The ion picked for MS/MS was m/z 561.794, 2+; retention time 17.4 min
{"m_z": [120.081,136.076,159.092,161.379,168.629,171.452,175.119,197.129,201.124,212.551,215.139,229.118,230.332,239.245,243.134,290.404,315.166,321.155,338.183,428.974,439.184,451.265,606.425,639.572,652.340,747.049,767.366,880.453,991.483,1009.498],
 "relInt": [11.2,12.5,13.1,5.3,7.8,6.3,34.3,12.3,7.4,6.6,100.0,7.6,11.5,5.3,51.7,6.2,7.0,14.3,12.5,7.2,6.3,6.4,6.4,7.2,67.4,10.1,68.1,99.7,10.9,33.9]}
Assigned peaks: y1+ = 175.12 | y2+ = 338.18 | y3+ = 451.27 | y5+ = 652.34 | y6+ = 767.37 | y7+ = 880.45 | y8+ = 1009.50 | b2+ = 243.13 | y2-NH3+ = 321.16 | y8-H2O+ = 991.48 | a2+ = 215.14 | int(LD-CO) = 201.12 | int(LD) = 229.12 | int(SNL) = 315.17 | imm Y = 136.08
Candidate peptides:
  LELDSNLYR (0.99)
Modifications: none
Matched intensity: 81%
Cleavages seen: 7 of 8
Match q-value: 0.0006
From protein: Myosin-9 (MYH9, P35579)
Position in protein: 747-755
Measured neutral mass: 1121.573 Da
Cleavage: one end was not made by the enzyme
Stretches of unproven order: S5-N6

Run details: In terms of species, the sample is from Homo sapiens. The sample: strain: MDA-MB-468; material: cell lysate; extract: anti-Flag immunopurification, on-bead digest. Protease: trypsin. Fragmentation was carried out by HCD, with Q Exactive Plus as the instrument.